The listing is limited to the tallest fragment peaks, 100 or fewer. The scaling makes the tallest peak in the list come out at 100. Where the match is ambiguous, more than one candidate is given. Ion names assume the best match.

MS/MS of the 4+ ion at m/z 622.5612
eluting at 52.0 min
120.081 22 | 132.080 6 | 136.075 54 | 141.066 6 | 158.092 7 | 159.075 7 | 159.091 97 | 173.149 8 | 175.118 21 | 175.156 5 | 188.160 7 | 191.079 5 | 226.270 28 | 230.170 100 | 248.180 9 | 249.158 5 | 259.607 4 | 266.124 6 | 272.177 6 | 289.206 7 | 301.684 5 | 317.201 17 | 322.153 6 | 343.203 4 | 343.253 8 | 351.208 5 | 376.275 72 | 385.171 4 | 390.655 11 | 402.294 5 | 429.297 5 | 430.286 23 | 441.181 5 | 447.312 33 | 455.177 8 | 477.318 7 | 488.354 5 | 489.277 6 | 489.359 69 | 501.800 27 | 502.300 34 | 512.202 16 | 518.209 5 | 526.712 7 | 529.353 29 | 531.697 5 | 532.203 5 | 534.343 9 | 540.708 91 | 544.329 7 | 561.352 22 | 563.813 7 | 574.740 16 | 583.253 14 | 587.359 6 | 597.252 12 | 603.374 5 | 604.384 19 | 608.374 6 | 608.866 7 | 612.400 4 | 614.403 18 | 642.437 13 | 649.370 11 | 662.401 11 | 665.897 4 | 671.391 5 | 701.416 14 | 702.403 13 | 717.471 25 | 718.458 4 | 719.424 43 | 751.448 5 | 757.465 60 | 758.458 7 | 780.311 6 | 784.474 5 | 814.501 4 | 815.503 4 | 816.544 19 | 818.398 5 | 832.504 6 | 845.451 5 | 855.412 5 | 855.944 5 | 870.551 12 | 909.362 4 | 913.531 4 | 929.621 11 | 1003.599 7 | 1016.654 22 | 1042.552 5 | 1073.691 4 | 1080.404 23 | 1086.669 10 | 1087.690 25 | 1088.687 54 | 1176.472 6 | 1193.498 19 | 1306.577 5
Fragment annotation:
120.08 → imm F
136.08 → imm Y
141.07 → internal GT-H2O
159.08 → internal GT
159.09 → imm W
230.17 → intact tag
259.61 → b4²⁺
266.12 → b2
351.21 → y5-H2O²⁺
376.28 → y1
385.17 → b3-H2O
390.66 → b6²⁺
430.29 → y2-NH3
447.31 → y2
455.18 → b7²⁺
512.20 → b8²⁺
518.21 → b4
531.70 → b9-H2O²⁺
532.20 → b9-H2O²⁺ M+1
540.71 → b9²⁺
544.33 → y3-NH3
561.35 → y3
597.25 → b10²⁺
662.40 → y4
701.42 → y5-H2O
702.40 → y5-NH3
719.42 → y5
780.31 → b6
814.50 → y6-H2O
815.50 → y6-H2O M+1
832.50 → y6
845.45 → y13-H2O²⁺
1080.40 → b9
1176.47 → b10-NH3
1193.50 → b10
1306.58 → b11
Putative peptide: HQHDFDENGIIYWIGTNAK[TMT6plex], very strong
Mods: a TMT 6/10/11-plex tag on K19
Molecular formula: C110[13C]4H164N29[15N]O33
Mass error: -1.0 ppm
Explained intensity: 49%
Order taken from the database: H1-Q2, H3-D4, F5-D6, Y12-W13

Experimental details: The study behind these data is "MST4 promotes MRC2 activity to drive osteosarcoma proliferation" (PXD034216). Biological source: Homo sapiens. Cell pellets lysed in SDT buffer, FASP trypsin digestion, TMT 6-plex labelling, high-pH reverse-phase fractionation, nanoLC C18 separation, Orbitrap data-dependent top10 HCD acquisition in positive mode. Conditions of this sample: strain: SaOS-2; material: osteosarcoma cells; tmt mix: MST4 overexpression and empty vector control, three replicates each. The protein sample was treated with trypsin for digestion. The instrument was Orbitrap Fusion, and the fragmentation method was HCD.